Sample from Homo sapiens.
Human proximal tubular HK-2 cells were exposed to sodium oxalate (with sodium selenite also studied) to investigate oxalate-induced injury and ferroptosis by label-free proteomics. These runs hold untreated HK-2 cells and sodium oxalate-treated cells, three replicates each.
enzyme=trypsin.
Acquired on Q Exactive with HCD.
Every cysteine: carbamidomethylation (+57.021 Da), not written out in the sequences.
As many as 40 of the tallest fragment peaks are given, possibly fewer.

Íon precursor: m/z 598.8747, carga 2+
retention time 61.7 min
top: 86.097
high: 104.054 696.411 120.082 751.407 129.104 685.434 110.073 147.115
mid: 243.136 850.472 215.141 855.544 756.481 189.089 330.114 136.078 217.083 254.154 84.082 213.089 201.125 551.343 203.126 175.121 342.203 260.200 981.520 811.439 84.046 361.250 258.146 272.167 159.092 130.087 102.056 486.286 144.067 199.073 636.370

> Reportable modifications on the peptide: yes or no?
No, nothing to report.

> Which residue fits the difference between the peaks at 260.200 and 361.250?
The interval measures 101.050 and matches threonine (T), residue mass 101.048.

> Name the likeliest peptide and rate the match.
1. ELVVAPAGVTLK (99%)

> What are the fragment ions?
ion	m/z
immonium L/I	86.097
y1-H2O	129.104
y7	685.434
y1	147.115
b2	243.136
a2	215.141
y9	855.544
immonium K-NH3	84.082
b3	342.203
y2	260.200
immonium E-H2O	84.046
y3	361.250
int(GVT)	258.146
y1-NH3	130.087
a1	102.056

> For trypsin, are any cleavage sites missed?
It has none.